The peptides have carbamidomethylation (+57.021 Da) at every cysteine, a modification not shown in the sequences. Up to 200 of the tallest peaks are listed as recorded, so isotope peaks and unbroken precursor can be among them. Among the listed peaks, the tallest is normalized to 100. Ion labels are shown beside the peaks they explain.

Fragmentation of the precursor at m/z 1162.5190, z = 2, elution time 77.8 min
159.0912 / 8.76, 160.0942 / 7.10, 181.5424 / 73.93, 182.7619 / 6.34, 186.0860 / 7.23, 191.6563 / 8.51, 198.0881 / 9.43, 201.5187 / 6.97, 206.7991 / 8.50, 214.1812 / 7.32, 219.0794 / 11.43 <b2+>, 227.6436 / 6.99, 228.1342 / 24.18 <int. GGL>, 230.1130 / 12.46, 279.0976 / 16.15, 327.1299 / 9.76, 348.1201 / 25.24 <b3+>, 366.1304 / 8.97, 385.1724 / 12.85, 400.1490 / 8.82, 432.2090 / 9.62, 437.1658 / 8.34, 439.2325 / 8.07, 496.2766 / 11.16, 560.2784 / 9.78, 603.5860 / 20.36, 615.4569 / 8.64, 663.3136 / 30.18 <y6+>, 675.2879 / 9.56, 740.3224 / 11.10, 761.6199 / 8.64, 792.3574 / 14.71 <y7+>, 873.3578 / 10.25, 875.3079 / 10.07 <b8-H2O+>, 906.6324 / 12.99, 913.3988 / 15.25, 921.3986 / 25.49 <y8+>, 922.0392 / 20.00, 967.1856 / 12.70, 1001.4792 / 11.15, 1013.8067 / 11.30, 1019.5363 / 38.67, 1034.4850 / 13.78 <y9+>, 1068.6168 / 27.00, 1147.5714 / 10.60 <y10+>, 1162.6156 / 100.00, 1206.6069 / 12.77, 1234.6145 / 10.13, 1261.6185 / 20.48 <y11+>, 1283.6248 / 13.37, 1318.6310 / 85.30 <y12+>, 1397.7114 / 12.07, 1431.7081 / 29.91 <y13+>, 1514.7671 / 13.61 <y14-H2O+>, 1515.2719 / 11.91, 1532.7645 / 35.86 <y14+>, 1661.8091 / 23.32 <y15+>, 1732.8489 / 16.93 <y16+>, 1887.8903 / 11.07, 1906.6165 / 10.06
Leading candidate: M[Oxidation]AEDEAETIGNLIEECGGLEK
Match confidence: 0.99
Chemical formula: C94H154N24O40S2
Precursor mass error: +1.7 ppm
Explained intensity: 37%
Bonds covered: 13 of 20
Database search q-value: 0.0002
Species: Homo sapiens
Neutral mass: 2323.023 Da
Order not fixed by the main ion series: M1-A2, D4-E5, C16-K21

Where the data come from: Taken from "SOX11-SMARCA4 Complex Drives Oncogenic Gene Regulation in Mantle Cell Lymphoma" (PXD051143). The origin of the sample is Homo sapiens. Recorded for this sample: strain: JVM2; material: nuclear protein extract; genotype: BioID2-SOX11 fusion; treatment: doxycycline 0.1 ug/mL and biotin 50 uM; time: 24 h; extract: streptavidin pull-down of biotinylated proteins. Proteolysis was carried out with trypsin. The peptide ions were fragmented by HCD; the mass spectrometer was Orbitrap Fusion Lumos.